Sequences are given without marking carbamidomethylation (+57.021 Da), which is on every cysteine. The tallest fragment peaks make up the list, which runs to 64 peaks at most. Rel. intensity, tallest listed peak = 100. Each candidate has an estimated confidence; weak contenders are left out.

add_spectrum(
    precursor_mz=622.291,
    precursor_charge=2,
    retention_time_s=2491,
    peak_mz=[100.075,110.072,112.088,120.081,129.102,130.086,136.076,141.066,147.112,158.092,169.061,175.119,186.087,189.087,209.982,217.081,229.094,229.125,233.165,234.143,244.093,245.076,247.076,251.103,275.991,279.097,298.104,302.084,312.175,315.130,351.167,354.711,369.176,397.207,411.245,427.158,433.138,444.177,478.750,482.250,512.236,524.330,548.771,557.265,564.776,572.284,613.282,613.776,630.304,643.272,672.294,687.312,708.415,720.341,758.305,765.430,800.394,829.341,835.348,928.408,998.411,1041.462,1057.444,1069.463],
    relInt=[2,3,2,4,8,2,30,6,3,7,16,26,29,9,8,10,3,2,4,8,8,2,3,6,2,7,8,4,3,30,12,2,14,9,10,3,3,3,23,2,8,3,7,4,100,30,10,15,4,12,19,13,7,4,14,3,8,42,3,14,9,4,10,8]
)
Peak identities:
| m/z | ion |
|---|---|
| 175.119 | y1 |
| 572.284 | y4 |
| 687.312 | y5 |
| 800.394 | y6 |
| 478.750 | y7^2+ |
| 564.776 | y9^2+ |
| 444.177 | b4 |
| 557.265 | b5 |
| 672.294 | b6 |
| 835.348 | b7 |
| 998.411 | b8 |
| 1069.463 | b9 |
| 158.092 | y1-NH3 |
| 229.125 | y2-NH3 |
| 427.158 | b4-NH3 |
| 1041.462 | a9 |
| 613.282 | prec-H2O^2+ |
| 613.776 | prec-NH3^2+ |
| 251.103 | internal DY-CO |
| 279.097 | internal DY |
| 112.088 | R-NH3 immonium |
| 136.076 | Y immonium |
Proposed sequence: DGDRIDYYAR
Estimated probability: 99%
Other possibilities: n/a
Modified residues: none | Elemental formula: C53H78N16O19 | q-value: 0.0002 | Order not fixed by the main ion series: G2-D3
Probably mixed in: ANEVADMDYSK, charge 2, m/z 621.77; its peaks: y1 147.112, b2 186.087, y2 234.143, b3 315.130, y3 397.207, y4 512.236, y5 643.272, y6 758.305, y7 829.341, y8 928.408, y9 1057.444

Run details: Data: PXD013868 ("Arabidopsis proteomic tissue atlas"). Organism of origin: Arabidopsis thaliana. The sample: strain: Columbia-0; genotype: wild type. The digestion used trypsin. Instrument = Q Exactive HF; fragmentation = HCD.